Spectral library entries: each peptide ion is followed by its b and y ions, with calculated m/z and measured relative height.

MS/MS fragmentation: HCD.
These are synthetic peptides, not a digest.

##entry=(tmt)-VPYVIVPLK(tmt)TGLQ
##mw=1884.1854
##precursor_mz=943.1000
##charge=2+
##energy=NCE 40
Mass|Abund|Annotation
147.076|2|y1
329.239|100|b1
426.291|4|b2
589.355|12|b3
688.423|15|b4
775.488|10|y5
801.507|12|b5
888.572|2|y6
900.576|5|b6
985.624|34|y7
1084.693|5|y8
1197.777|3|y9
1556.961|2|y12

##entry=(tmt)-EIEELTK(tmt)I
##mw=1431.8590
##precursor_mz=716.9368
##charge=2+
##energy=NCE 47
Mass|Abund|Annotation
359.213|100|b1
472.297|30|b2
489.360|15|y2
590.407|16|y3
601.339|48|b3
703.492|5|y4
730.382|47|b4
832.534|3|y5
843.466|11|b5
944.514|6|b6
961.577|5|y6

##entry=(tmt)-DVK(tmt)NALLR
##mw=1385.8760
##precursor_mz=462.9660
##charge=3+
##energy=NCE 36
Mass|Abund|Annotation
175.119|77|y1
288.203|5|y2
345.197|19|b1
401.265|17|b3²⁺
458.287|50|b4²⁺
472.324|11|y4
493.805|100|b5²⁺
521.850|42|y7²⁺
550.347|78|b6²⁺
586.367|7|y5
606.889|37|b7²⁺
915.566|2|b4
986.604|2|b5

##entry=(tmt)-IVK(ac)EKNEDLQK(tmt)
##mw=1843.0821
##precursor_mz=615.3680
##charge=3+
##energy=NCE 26
Mass|Abund|Annotation
252.671|5|y2²⁺
309.213|9|y3²⁺
376.276|77|y1
435.287|33|b5²⁺
492.308|18|b6²⁺
504.334|99|y2
556.829|46|b7²⁺
614.343|55|b8²⁺
617.418|67|y3
670.885|18|b9²⁺
732.445|100|y4
734.914|6|b10²⁺
861.488|18|y5
869.566|5|b5
975.531|20|y6
1227.678|4|b8

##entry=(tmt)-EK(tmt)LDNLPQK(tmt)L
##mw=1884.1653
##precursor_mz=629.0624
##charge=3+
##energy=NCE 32
Mass|Abund|Annotation
357.739|26|y4²⁺
358.739|6|b2²⁺
359.213|3|b1
414.281|2|y5²⁺
415.281|6|b3²⁺
472.794|100|b4²⁺
489.360|11|y2
529.816|52|b5²⁺
585.358|25|y8²⁺
586.358|95|b6²⁺
617.418|8|y3
634.884|4|b7²⁺
698.914|4|b8²⁺
714.471|66|y4
716.471|2|b2
763.987|3|y9²⁺
827.555|4|y5
941.598|15|y6
944.582|2|b4
1056.625|2|y7
1058.625|3|b5
1171.709|5|b6

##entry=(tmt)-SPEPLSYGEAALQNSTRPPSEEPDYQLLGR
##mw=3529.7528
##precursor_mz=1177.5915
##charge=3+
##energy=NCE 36
Mass|Abund|Annotation
175.119|17|y1
232.140|5|y2
317.202|60|b1
458.309|5|y4
543.298|45|b3
586.367|4|y5
749.430|100|y6
750.870|14|y13²⁺
753.434|14|b5
840.466|16|b6
879.444|4|y15²⁺
922.961|5|y16²⁺
961.510|35|y8
1003.530|8|b7
1016.021|21|b17²⁺
1044.011|6|y18²⁺
1090.553|12|y9
1100.553|7|y19²⁺
1113.074|8|b19²⁺
1136.072|7|y20²⁺
1156.590|15|b20²⁺
1189.594|9|b9
1221.111|5|b21²⁺
1236.112|8|y22²⁺
1260.631|6|b10
1264.622|20|y23²⁺
1285.632|24|b22²⁺
1331.668|12|b11
1346.154|11|y24²⁺
1389.670|17|y25²⁺
1391.672|26|b24²⁺
1444.752|6|b12
1494.739|32|y27²⁺
1500.733|34|y13
1607.786|32|y29²⁺
1678.828|6|b29²⁺
1686.854|6|b14

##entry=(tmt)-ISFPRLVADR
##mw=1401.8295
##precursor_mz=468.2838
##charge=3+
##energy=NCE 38
Mass|Abund|Annotation
175.119|100|y1
290.146|3|y2
343.254|13|b1
361.183|17|y3
413.748|6|y7²⁺
415.758|21|b5²⁺
430.286|35|b2
460.251|23|y4
472.300|5|b6²⁺
487.283|3|y8²⁺
521.834|8|b7²⁺
530.799|12|y9²⁺
557.353|8|b8²⁺
573.336|21|y5
577.355|24|b3
614.866|34|b9²⁺

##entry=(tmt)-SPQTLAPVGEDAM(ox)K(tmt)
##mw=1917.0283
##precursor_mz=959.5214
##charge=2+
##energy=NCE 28
Mass|Abund|Annotation
317.202|100|b1
376.276|24|y1
414.255|1|b2
523.311|7|y2
542.314|20|b3
546.284|4|y8²⁺
581.802|2|y9²⁺
594.348|49|y3
643.361|27|b4
709.375|10|y4
756.445|59|b5
801.424|44|y13²⁺
827.482|100|b6
838.418|2|y5
895.439|15|y6
924.535|2|b7
1023.604|9|b8
1080.625|1|b9
1091.560|46|y8
1162.598|16|y9
1209.668|3|b10
1275.682|4|y10
1324.695|10|b11
1376.729|2|y11
1601.841|1|y13

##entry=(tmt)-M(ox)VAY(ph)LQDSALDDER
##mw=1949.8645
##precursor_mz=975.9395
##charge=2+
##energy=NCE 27
Mass|Abund|Annotation
175.119|24|y1
304.162|100|y2
377.206|27|b1
419.188|41|y3
476.274|17|b2
534.215|9|y4
547.311|8|b3
790.341|9|b4
805.369|67|y7
903.425|12|b5
1031.483|9|b6
1048.454|7|y9
1146.510|27|b7
1161.538|7|y10
1475.605|14|y12
1532.691|8|b11
1574.673|11|y13
1647.718|14|b12
1776.760|7|b13

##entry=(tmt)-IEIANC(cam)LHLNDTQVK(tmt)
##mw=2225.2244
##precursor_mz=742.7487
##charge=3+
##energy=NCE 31
Mass|Abund|Annotation
343.254|14|b1
376.276|54|y1
472.297|16|b2
475.344|33|y2
585.381|17|b3
590.821|81|b8²⁺
592.335|41|y8²⁺
603.403|23|y3
647.363|22|b9²⁺
648.877|10|y9²⁺
656.418|20|b4
704.450|51|y4
761.898|22|b11²⁺
770.461|23|b5
812.422|5|b12²⁺
819.477|32|y5
876.451|5|b13²⁺
877.975|6|y13²⁺
930.492|42|b6
933.520|100|y6
942.496|2|y14²⁺
1043.576|59|b7
1046.604|62|y7
1180.635|5|b8
1183.663|16|y8
1296.747|1|y9

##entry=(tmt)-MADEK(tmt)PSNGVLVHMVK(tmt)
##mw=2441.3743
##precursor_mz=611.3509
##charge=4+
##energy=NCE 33
Mass|Abund|Annotation
361.211|3|b1
372.225|93|y4²⁺
376.276|39|y1
421.760|11|y5²⁺
432.248|1|b2
475.344|87|y2
478.302|5|y6²⁺
517.291|38|b5²⁺
547.275|17|b3
589.695|3|y12³⁺
606.385|100|y3
609.334|3|b7²⁺
613.006|46|b13³⁺
632.710|13|y13³⁺
656.686|14|b14³⁺
666.355|5|b8²⁺
676.317|3|b4
689.709|5|b15³⁺
694.866|50|b9²⁺
705.410|3|y11²⁺
743.444|42|y4
744.400|83|b10²⁺
800.942|91|b11²⁺
842.512|8|y5
850.476|74|b12²⁺
919.006|2|b13²⁺
955.596|2|y6
1033.575|1|b5

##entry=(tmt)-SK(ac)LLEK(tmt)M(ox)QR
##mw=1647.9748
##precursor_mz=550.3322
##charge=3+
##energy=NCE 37
Mass|Abund|Annotation
175.119|49|y1
244.158|7|b2²⁺
300.700|5|b3²⁺
303.178|14|y2
317.202|10|b1
404.239|10|y4²⁺
487.308|50|b2
525.302|2|y6²⁺
581.844|2|y7²⁺
600.392|100|b3
673.910|4|b7²⁺
713.476|19|b4
737.939|6|b8²⁺
842.518|17|b5

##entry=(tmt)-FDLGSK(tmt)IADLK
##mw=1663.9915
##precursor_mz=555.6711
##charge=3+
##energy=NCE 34
Mass|Abund|Annotation
147.113|11|y1
260.197|30|y2
375.224|3|y3
377.239|1|b1
446.261|1|y4
492.266|8|b2
502.321|1|y7²⁺
553.834|17|b6²⁺
587.374|3|y9²⁺
605.350|2|b3
610.376|9|b7²⁺
645.895|8|b8²⁺
662.371|2|b4
703.408|100|b9²⁺
759.950|11|b10²⁺